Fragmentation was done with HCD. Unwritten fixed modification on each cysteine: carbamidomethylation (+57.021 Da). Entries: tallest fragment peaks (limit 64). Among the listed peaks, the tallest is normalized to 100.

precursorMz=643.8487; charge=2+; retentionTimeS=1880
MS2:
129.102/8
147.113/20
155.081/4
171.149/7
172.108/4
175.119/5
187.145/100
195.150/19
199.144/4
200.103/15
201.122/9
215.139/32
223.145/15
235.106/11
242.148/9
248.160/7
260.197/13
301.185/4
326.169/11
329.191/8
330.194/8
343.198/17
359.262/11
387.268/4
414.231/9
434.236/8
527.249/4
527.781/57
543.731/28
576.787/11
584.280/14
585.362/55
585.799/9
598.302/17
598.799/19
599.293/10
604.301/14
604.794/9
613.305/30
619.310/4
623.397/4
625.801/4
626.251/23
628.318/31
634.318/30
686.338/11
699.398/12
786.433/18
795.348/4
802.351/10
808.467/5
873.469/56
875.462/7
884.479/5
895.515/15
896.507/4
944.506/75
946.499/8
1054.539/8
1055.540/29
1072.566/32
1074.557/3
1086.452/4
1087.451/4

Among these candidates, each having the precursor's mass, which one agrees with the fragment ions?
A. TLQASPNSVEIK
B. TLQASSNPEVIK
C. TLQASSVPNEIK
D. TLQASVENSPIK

B, that is, TLQASSNPEVIK. Matching b and y ions: 9 for A, 12 for B, 10 for C and 9 for D.

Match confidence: 90%
Annotation: 129.102 is y1-H2O, 147.113 is y1, 172.108 is internal-QA-CO, 187.145 is a2, 200.103 is internal-QA, 215.139 is b2, 242.148 is internal-LQ, 260.197 is y2, 326.169 is b3-NH3, 343.198 is b3, 359.262 is y3, 414.231 is b4, 527.781 is y10-H2O++, 585.362 is y5, 699.398 is y6, 786.433 is y7, 873.469 is y8, 944.506 is y9, 1055.540 is y10-NH3, 1072.566 is y10